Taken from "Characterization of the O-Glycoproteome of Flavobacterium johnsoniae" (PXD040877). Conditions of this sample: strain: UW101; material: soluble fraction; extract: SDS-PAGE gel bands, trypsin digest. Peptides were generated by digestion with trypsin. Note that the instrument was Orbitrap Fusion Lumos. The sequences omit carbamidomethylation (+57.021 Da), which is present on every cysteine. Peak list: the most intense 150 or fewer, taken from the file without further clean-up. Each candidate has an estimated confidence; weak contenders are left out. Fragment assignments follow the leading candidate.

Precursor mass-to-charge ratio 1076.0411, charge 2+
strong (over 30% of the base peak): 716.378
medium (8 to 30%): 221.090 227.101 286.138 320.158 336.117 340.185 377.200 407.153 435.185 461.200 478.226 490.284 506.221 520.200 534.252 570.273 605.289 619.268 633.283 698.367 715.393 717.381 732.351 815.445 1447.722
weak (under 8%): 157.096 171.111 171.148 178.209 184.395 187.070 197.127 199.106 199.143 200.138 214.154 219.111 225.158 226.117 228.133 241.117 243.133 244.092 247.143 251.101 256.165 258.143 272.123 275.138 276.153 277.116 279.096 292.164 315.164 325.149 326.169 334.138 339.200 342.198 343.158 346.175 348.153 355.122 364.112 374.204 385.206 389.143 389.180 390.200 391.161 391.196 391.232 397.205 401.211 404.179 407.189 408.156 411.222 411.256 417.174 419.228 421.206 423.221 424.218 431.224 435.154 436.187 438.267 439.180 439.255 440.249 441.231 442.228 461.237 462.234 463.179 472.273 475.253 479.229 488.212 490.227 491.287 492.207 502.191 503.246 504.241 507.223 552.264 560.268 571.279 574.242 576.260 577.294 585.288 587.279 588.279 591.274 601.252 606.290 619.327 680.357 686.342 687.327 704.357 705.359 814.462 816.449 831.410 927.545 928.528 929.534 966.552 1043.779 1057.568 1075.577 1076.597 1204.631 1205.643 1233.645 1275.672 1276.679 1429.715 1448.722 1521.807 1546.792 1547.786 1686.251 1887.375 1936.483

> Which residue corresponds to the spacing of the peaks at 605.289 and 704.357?
The step is 99.068; valine (V) has residue mass 99.068 and matches it.

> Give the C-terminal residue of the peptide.
It is lysine (K).

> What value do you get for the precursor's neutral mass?
Mass (neutral) 2150.068 Da, computed as (m/z − 1.00728) × 2.

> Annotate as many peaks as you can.
y6 = 716.378 | b5 = 506.221 | b3 = 286.138 | y6 13C = 717.381 | y7 = 815.445 | internal-YGV = 320.158 | internal-PQ[+0.9840]L = 340.185 | y3 = 377.200 | b6 = 605.289 | y4 = 490.284 | internal-DYG = 336.117 | internal-PQ[+0.9840] = 227.101 | internal-ADYG = 407.153 | a5 = 478.226 | internal-YG = 221.090 | internal-PQ[+0.9840]LTE = 570.273 | internal-DYGV = 435.185 | y6-H2O = 698.367 | y13 = 1447.722 | internal-DY-CO = 251.101 | y7 13C = 816.449 | y8 = 928.528 | internal-VGDA = 343.158 | internal-AFE = 348.153 | internal-DY = 279.096 | internal-PQ[+0.9840]LT = 441.231 | internal-VPQ[+0.9840] = 326.169 | a6 = 577.294 | y2 = 276.153 | y9 = 1057.568 | b2 = 171.111 | y10 = 1204.631 | b7 = 704.357 | internal-DAFE = 463.179 | internal-YGVV = 419.228 | internal-FEI = 390.200 | y5 = 619.327 | b5 13C = 507.223 | internal-FE = 277.116 | y4-H2O = 472.273 | y11 = 1275.672 | internal-DAF = 334.138 | internal-PQ[+0.9840]-CO = 199.106 | b6-H2O = 587.279 | internal-AFEI = 461.237 | y14 13C = 1547.786 | y13 13C = 1448.722 | a3 = 258.143 | internal-GVV = 256.165 | y14 = 1546.792 | b6 13C = 606.290 | internal-VGD = 272.123 | y8 13C = 929.534 | b5-H2O = 488.212 | y10 13C = 1205.643 | internal-VV-CO = 171.148 | internal-VP = 197.127 | internal-EI = 243.133 | internal-VV = 199.143 | internal-GDA = 244.092 | internal-EIVP = 439.255 | y11 13C = 1276.679 | a5 13C = 479.229 | internal-GDAF = 391.161 | internal-DYGV 13C = 436.187 | internal-ADYG 13C = 408.156 | internal-PQ[+0.9840]LTE 13C = 571.279 | internal-AF = 219.111 | y13-H2O = 1429.715 | y4 13C = 491.287 | internal-AD = 187.070 | b6-H2O 13C = 588.279 | b7 13C = 705.359 | internal-EIV = 342.198 | b7-H2O = 686.342 | internal-GV = 157.096

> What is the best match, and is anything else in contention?
VADYGVVGDAFEIVPQ[+0.9840]LTEK [98%]

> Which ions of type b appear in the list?
b2, b3, b5, b6 and b7.